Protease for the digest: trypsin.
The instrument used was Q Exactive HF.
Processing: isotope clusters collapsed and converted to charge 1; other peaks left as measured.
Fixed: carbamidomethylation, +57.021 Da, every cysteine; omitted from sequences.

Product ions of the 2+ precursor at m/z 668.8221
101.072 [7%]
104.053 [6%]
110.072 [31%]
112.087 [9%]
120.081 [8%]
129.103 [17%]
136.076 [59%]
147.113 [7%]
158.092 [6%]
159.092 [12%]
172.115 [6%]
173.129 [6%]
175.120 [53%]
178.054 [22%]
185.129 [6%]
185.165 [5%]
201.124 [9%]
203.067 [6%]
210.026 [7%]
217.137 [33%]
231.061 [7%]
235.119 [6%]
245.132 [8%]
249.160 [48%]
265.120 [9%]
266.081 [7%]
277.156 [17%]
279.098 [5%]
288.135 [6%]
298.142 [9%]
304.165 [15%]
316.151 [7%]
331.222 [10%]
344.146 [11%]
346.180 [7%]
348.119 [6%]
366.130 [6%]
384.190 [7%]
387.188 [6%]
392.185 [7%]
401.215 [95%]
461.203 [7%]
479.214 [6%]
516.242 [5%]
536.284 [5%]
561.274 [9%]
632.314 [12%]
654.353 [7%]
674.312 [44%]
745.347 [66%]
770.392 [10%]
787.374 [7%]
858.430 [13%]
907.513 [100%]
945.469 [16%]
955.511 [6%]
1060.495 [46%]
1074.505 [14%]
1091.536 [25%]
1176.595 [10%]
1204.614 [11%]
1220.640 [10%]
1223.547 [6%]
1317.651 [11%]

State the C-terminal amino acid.
The residue is arginine (R).

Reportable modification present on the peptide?
None to report.

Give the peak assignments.
y1 +R at 175.120, y2 +E at 304.165, y3 +P at 401.215, y4 +D at 516.242, y6 +GT at 674.312, y7 +A at 745.347, y8 +L at 858.430, y9 +S at 945.469, y10 +D at 1060.495, y11 +Y at 1223.547, b2 +LY at 277.156, b3 +D at 392.185, b4 +S at 479.214, y1-NH3 at 158.092, y3-NH3 at 384.190, b4-H2O at 461.203, a2 at 249.160, int(SL-CO) at 173.129, int(LA) at 185.129, int(SL) at 201.124, int(DS) at 203.067, int(YD) at 279.098, int(DSL-H2O) at 298.142, int(DSL) at 316.151, int(YDS-H2O) at 348.119, int(YDS) at 366.130, int(DSLA) at 387.188, immonium R-NH3 at 112.087, immonium Y at 136.076

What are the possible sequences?
- LYDSLAGTDPER [0.99]

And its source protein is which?
Molecular chaperone Hsp90 (SRIMR7_16025, A0ABY3Z5E6), residues 522 to 533.

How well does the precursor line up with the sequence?
Computed m/z 668.8226, giving -0.8 ppm error.